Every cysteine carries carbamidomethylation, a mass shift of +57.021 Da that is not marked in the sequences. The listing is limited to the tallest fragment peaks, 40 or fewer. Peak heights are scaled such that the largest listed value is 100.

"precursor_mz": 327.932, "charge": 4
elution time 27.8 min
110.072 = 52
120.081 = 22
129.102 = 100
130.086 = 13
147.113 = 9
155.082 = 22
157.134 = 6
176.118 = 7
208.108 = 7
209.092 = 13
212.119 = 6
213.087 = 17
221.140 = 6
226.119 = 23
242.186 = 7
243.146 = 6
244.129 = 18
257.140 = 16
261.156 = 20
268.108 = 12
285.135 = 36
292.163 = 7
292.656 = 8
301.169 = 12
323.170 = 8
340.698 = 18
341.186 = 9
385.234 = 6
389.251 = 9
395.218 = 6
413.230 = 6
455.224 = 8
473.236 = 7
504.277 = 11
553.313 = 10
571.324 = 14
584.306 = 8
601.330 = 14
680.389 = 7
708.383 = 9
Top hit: [-17.0265]-QALKFHPDKNK (0.99)
Mods: cyclisation to pyroglutamate on the N-terminus
Elemental formula: C60H93N17O16
Explained intensity: 77%
Bonds covered: 6 of 10
Protein: DnaJ homolog subfamily B member 4 (DNAJB4, Q9UDY4)
Neutral mass: 1307.699 Da
Residues the ladder does not order: Q1-F5
Ion assignments: imm H (110.072), imm F (120.081), y1-H2O (129.102), y1-NH3 (130.086), y1 (147.113), a2 (155.082), int. PD (213.087), int. LK (242.186), y2-H2O (243.146), y2-NH3 (244.129), int. FH-CO (257.140), y2 (261.156), int. FH (285.135), y5-H2O 2+ (292.163), y5-NH3 2+ (292.656), y5 2+ (301.169), y3 (389.251), int. KFH (413.230), int. PDKN (455.224), y4 (504.277), b5-H2O (553.313), b5 (571.324), y5-NH3 (584.306), y5 (601.330), a6 (680.389), b6 (708.383)

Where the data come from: Species sampled: Homo sapiens. Protein cleavage by trypsin. The technique used to fragment the peptides was HCD.